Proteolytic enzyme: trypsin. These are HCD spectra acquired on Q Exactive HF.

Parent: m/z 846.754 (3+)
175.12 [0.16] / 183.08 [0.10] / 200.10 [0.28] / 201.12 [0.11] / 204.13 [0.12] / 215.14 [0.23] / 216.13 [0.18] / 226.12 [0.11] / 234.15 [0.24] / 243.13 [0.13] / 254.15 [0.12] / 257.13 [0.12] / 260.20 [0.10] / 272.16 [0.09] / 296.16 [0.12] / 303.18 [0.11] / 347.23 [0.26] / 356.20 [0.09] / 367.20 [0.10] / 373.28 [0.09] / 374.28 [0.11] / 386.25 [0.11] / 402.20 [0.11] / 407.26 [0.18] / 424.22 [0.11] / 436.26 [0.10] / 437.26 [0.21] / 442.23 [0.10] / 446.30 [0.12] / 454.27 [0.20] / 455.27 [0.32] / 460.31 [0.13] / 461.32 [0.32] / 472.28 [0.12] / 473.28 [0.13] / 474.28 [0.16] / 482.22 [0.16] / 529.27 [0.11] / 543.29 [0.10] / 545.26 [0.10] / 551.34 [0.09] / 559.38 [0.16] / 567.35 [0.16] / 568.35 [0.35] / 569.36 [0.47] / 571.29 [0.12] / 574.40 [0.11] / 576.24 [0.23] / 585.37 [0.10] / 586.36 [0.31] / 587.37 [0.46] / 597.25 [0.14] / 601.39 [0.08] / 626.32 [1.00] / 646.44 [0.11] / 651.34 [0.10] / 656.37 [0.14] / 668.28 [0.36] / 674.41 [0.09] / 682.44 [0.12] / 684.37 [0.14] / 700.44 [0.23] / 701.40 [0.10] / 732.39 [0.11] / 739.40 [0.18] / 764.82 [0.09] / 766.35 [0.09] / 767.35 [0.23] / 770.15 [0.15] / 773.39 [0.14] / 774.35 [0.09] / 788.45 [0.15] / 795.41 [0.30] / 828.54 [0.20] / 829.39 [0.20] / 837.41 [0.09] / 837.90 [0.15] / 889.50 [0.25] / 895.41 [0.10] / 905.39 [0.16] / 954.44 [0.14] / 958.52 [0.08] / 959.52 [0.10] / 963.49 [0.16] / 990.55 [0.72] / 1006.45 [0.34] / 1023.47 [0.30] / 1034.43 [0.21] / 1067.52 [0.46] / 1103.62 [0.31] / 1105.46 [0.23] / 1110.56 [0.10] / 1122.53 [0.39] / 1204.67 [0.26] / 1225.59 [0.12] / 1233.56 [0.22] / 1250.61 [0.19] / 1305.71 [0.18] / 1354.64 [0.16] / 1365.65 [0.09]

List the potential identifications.
SKADC[Propionamide]PTMEAQTTLTTNDIVISK - 0.90

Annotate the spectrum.
| m/z | ion |
|---|---|
| 215.14 | y4-NH3²⁺ |
| 216.13 | b2 |
| 234.15 | y2 |
| 347.23 | y3 |
| 402.20 | b4 |
| 436.26 | y8-H2O²⁺ |
| 442.23 | int. NDIV |
| 446.30 | y4 |
| 559.38 | y5 |
| 576.24 | b5 |
| 674.41 | y6 |
| 766.35 | b14-NH3²⁺ |
| 774.35 | b7 |
| 788.45 | y7 |
| 889.50 | y8 |
| 905.39 | b8 |
| 990.55 | y9 |
| 1034.43 | b9 |
| 1103.62 | y10 |
| 1105.46 | b10 |
| 1204.67 | y11 |
| 1305.71 | y12 |

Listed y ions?
y2, y3, y4, y5, y6, y7, y8, y9, y10, y11 and y12.